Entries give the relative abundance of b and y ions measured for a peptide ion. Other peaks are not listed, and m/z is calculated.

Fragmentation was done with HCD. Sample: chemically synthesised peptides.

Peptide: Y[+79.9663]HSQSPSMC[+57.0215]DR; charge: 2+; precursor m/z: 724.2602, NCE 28
- 175.119,160 = y_1
- 381.096,1000 = b_2
- 468.128,170 = b_3
- 596.186,70 = b_4
- 602.745,270 = y_10(2+)
- 683.219,140 = b_5
- 765.302,410 = y_6
- 852.334,310 = y_7
- 980.392,230 = y_8
- 1067.424,900 = y_9
- 1273.401,50 = b_10

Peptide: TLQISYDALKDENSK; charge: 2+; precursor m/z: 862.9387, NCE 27
- 147.113,60 = y_1
- 215.139,260 = b_2
- 234.145,100 = y_2
- 343.198,840 = b_3
- 348.188,110 = y_3
- 456.282,190 = b_4
- 477.230,170 = y_4
- 543.314,90 = b_5
- 591.786,20 = y_10(2+)
- 592.257,220 = y_5
- 635.302,110 = y_11(2+)
- 689.348,10 = b_12(2+)
- 691.844,220 = y_12(2+)
- 720.352,240 = y_6
- 746.370,10 = b_13(2+)
- 755.873,850 = y_13(2+)
- 789.886,20 = b_14(2+)
- 812.415,130 = y_14(2+)
- 821.404,60 = b_7
- 833.436,140 = y_7
- 892.441,50 = b_8
- 904.473,270 = y_8
- 1005.525,50 = b_9
- 1019.500,290 = y_9
- 1182.564,390 = y_10
- 1248.647,100 = b_11
- 1269.596,1000 = y_11
- 1377.690,50 = b_12
- 1382.680,470 = y_12
- 1491.733,40 = b_13
- 1510.738,100 = y_13
- 1578.765,20 = b_14

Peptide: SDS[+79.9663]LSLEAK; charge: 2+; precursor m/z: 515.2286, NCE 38
- 147.113,570 = y_1
- 203.066,340 = b_2
- 218.150,930 = y_2
- 347.193,350 = y_3
- 370.065,90 = b_3
- 460.277,300 = y_4
- 547.309,1000 = y_5
- 660.393,150 = y_6

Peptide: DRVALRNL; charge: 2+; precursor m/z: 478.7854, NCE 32
- 132.102,30 = y_1
- 246.145,30 = y_2
- 272.135,100 = b_2
- 356.217,260 = b_6(2+)
- 371.204,20 = b_3
- 402.246,40 = y_3
- 413.238,110 = b_7(2+)
- 421.272,1000 = y_7(2+)
- 442.241,70 = b_4
- 515.330,70 = y_4
- 555.325,140 = b_5
- 586.367,220 = y_5
- 685.436,240 = y_6
- 711.426,10 = b_6

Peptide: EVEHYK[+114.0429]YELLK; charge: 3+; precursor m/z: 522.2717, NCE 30
- 147.113,680 = y_1
- 229.118,90 = b_2
- 260.197,400 = y_2
- 333.197,60 = y_5(2+)
- 373.281,400 = y_3
- 454.266,100 = y_6(2+)
- 495.220,40 = b_4
- 502.324,520 = y_4
- 535.798,180 = y_7(2+)
- 596.767,10 = b_8(2+)
- 604.327,440 = y_8(2+)
- 665.387,1000 = y_5
- 668.848,570 = y_9(2+)
- 718.383,170 = y_10(2+)
- 907.525,80 = y_6
- 1070.588,120 = y_7

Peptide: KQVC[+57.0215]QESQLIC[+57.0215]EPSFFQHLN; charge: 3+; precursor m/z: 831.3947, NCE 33
- 133.061,130 = y_1
- 246.145,80 = y_2
- 257.161,40 = b_2
- 322.663,30 = b_5(2+)
- 356.229,240 = b_3
- 383.204,610 = y_3
- 387.184,180 = b_6(2+)
- 430.700,120 = b_7(2+)
- 494.729,200 = b_8(2+)
- 495.246,400 = y_8(2+)
- 511.262,180 = y_4
- 516.260,120 = b_4
- 551.271,290 = b_9(2+)
- 607.814,30 = b_10(2+)
- 639.782,30 = y_10(2+)
- 644.318,130 = b_5
- 658.331,240 = y_5
- 773.361,260 = b_6
- 805.399,160 = y_6
- 860.393,160 = b_7
- 892.431,160 = y_7
- 988.452,670 = b_8
- 989.484,1000 = y_8
- 1101.536,610 = b_9
- 1118.526,100 = y_9
- 1214.620,180 = b_10
- 1278.557,200 = y_10
- 1374.650,20 = b_11
- 1391.641,30 = y_11

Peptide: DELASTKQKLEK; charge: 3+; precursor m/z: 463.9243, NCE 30
- 147.113,1000 = y_1
- 245.077,750 = b_2
- 276.155,300 = y_2
- 358.161,390 = b_3
- 389.239,570 = y_3
- 429.198,160 = b_4
- 501.267,120 = b_9(2+)
- 517.334,620 = y_4
- 557.809,160 = b_10(2+)
- 622.330,420 = b_11(2+)
- 645.393,410 = y_5
- 745.373,120 = b_7
- 873.431,170 = b_8

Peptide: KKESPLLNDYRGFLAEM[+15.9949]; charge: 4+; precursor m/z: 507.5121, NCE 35
- 129.102,220 = b_2(2+)
- 166.053,1000 = y_1
- 257.197,40 = b_2
- 285.666,70 = b_5(2+)
- 295.096,60 = y_2
- 342.208,160 = b_6(2+)
- 366.133,30 = y_3
- 386.240,30 = b_3
- 398.750,70 = b_7(2+)
- 420.208,10 = y_7(2+)
- 467.921,20 = b_12(3+)
- 473.272,50 = b_4
- 513.285,40 = b_9(2+)
- 516.944,50 = b_13(3+)
- 554.638,10 = b_14(3+)
- 570.325,20 = b_5
- 683.409,100 = b_6
- 701.378,40 = b_12(2+)
- 774.912,250 = b_13(2+)
- 796.493,20 = b_7
- 831.454,200 = b_14(2+)
- 866.973,120 = b_15(2+)
- 1025.563,20 = b_9